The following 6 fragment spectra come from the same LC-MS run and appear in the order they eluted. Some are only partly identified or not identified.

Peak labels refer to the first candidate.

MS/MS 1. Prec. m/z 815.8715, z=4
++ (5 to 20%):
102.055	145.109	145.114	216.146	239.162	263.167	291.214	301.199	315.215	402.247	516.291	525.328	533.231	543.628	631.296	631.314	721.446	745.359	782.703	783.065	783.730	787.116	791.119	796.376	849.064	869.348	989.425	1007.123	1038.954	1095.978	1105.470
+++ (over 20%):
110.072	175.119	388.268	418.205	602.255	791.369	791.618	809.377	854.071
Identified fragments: nothing assigned
Sequence: not identified

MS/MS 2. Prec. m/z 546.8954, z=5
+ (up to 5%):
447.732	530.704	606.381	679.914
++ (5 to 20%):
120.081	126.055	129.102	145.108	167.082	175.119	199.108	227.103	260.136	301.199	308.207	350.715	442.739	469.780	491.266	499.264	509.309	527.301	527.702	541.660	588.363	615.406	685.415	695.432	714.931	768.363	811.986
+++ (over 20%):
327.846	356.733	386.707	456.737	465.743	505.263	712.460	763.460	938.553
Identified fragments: nothing assigned
Sequence: unassigned

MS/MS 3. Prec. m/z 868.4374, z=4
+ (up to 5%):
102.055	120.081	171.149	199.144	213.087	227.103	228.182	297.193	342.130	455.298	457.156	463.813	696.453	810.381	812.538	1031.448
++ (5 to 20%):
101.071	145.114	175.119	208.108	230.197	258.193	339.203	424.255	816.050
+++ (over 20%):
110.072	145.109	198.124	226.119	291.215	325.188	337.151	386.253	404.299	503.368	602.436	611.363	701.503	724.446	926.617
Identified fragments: nothing assigned
Sequence: unassigned

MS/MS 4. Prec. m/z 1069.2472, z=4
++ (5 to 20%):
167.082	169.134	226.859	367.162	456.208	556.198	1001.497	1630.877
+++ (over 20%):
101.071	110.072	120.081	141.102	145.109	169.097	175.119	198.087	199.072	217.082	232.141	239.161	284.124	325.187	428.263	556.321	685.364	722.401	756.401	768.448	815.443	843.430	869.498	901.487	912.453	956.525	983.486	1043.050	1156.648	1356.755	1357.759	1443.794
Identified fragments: nothing assigned
Sequence: no reliable match

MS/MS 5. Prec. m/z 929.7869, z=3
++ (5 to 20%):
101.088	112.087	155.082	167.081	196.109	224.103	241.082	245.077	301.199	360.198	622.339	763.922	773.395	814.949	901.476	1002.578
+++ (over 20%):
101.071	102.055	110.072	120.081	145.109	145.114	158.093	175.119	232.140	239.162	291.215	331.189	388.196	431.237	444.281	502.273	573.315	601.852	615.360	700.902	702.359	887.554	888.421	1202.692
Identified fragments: nothing assigned
Sequence: no confident match

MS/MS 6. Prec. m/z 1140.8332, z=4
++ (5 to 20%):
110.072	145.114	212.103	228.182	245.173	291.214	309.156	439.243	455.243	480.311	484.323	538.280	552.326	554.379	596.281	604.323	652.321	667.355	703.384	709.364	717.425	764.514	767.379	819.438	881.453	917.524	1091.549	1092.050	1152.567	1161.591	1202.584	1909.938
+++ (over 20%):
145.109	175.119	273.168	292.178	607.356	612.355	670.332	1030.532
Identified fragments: nothing assigned
Sequence: none found

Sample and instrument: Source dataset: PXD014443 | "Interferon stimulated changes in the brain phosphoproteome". The sample under study is from Mus musculus. Sample conditions: material: primary astrocytes; extract: singly phosphorylated peptides; fraction: 2. Proteolysis: trypsin. Spectra were acquired on Q Exactive.